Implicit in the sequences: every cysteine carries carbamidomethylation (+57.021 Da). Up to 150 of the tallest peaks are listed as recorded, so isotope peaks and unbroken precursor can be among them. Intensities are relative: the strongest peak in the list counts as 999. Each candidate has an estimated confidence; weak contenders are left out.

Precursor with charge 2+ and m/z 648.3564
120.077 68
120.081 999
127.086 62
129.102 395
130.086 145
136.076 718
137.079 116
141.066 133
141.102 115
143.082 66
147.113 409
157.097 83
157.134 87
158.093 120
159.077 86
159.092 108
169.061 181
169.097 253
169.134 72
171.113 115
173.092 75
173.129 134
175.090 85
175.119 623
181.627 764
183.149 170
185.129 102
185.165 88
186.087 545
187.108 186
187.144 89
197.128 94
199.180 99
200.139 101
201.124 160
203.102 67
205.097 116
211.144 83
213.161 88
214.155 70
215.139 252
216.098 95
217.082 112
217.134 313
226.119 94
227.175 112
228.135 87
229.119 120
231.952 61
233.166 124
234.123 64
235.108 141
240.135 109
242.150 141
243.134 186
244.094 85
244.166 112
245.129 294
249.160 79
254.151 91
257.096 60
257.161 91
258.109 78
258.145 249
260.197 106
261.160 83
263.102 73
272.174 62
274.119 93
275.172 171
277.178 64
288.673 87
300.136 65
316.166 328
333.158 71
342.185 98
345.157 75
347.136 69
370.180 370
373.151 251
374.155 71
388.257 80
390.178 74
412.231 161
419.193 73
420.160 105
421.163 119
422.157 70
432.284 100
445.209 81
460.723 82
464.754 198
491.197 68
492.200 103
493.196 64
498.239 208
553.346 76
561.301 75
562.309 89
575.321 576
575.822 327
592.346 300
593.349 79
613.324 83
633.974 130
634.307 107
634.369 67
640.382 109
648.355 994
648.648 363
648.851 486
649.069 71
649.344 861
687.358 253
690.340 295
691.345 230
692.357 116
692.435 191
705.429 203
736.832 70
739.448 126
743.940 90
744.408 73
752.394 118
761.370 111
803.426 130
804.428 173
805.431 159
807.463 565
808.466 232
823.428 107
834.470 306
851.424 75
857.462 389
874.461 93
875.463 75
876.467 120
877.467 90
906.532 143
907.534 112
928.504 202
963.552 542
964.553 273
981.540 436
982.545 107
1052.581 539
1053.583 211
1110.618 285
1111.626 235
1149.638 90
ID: ANFGVDFLTALK
How sure: 99%
Monoisotopic mass: 1294.6921 Da
Peak identities:
120.081: imm(F)
129.102: y1-18
130.086: y1-17
147.113: y1
158.093: a2
169.061: b2-17
186.087: b2
260.197: y2
333.158: b3
373.151: b4-17
374.155: b4-17 isotope
390.178: b4
419.193: FGVD internal
432.284: y4
648.355: prec^2
648.851: prec^2 isotope
692.435: y6
807.463: y7
808.466: y7 isotope
906.532: y8
907.534: y8 isotope
963.552: y9
964.553: y9 isotope
1110.618: y10
1111.626: y10 isotope

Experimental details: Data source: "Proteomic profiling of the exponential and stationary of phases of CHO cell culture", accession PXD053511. Species sampled: Cricetulus griseus. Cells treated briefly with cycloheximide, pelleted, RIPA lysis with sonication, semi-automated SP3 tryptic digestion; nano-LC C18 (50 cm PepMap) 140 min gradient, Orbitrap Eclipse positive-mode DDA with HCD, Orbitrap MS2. Experimental condition: strain: CHO-K1GS (non-antibody producing); material: cell pellet; medium: CD FortiCHO with 4 mM L-glutamine; treatment: cycloheximide before harvest; dose: 100 µg/ml for 5 min; time: 96 h (exponential phase). Proteins were proteolysed with trypsin. Note that the data were acquired on Orbitrap Eclipse with HCD fragmentation.